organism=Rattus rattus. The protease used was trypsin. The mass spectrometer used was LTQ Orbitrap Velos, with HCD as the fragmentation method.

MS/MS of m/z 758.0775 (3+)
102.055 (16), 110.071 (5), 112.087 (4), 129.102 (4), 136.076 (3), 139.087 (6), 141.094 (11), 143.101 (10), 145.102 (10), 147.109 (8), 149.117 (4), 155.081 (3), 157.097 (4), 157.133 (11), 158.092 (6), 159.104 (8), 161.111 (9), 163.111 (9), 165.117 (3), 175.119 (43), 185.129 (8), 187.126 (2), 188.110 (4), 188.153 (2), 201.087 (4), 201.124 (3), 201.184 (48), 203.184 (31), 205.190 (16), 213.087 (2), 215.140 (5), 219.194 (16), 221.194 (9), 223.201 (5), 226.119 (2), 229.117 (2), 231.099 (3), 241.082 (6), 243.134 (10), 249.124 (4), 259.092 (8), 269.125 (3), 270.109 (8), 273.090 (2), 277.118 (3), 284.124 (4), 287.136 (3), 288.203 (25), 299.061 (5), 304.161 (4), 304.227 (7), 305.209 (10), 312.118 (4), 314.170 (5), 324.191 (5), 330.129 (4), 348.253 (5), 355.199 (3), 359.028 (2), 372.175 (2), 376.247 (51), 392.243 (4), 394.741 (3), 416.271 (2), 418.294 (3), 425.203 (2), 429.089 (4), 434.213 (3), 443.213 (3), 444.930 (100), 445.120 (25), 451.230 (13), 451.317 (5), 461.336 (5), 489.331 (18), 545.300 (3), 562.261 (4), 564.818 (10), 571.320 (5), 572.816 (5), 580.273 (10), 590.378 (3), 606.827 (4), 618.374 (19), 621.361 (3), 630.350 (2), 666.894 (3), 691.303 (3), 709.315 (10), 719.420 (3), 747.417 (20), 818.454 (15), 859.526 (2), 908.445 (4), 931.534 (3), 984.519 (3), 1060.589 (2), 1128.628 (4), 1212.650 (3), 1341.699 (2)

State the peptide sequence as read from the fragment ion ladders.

The precursor m/z of 758.0775 at charge 3+ translates to a neutral mass of 2271.211 Da.

For the y series, read from the C-terminus and start from water plus a proton (19.018):
y1 175.119: +156.101 = R
y2 304.161: +129.042 = E
y3 451.230: +147.069 = F
y4 580.273: +129.043 = E
y5 709.315: +129.042 = E
y7 1212.650: +503.335 = a mass that would fit A + K(+304.21)
y8 1341.699: +129.049 = E
Gap from the last y ion to MH+: 930.52 = a stretch that the mass alone does not identify

From the N-terminus, the b series, with one proton (1.007) as its origin:
b1 376.247: +375.240 = A with the terminal +304.21
b2 489.331: +113.084 = L/I
b3 618.374: +129.043 = E
b4 747.417: +129.043 = E
b5 818.454: +71.037 = A
b6 931.534: +113.080 = L/I
b7 1060.589: +129.055 = E

From these steps alone: [+304.2054]-ALEEALE{503.335}EEFER. L stands for leucine or isoleucine, which have the same mass.

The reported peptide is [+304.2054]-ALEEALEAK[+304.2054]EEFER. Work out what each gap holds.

- AK[+304.2054]: calculated 503.337, observed 503.335
Its calculated mass is 2271.221 Da, and the precursor gives 2271.211.

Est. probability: 99%
Identified fragments:
102.055	Imm-E
112.087	Imm-R-NH3
158.092	y(1)-NH3
175.119	y(1)
226.119	y(3)(2+)
287.136	y(2)-NH3
304.161	y(2)
305.209	tag ion
312.118	EEA-H2O internal
314.170	EAL internal
330.129	EEA internal
348.253	a(1)
372.175	LEE internal
376.247	b(1)
443.213	LEEA internal
451.230	y(3)
461.336	a(2)
489.331	b(2)
562.261	y(4)-H2O
571.320	y(6)(2+)
580.273	y(4)
590.378	a(3)
606.827	y(7)(2+)
618.374	b(3)
691.303	y(5)-H2O
709.315	y(5)
719.420	a(4)
747.417	b(4)
818.454	b(5)
931.534	b(6)
1060.589	b(7)
1212.650	y(7)
1341.699	y(8)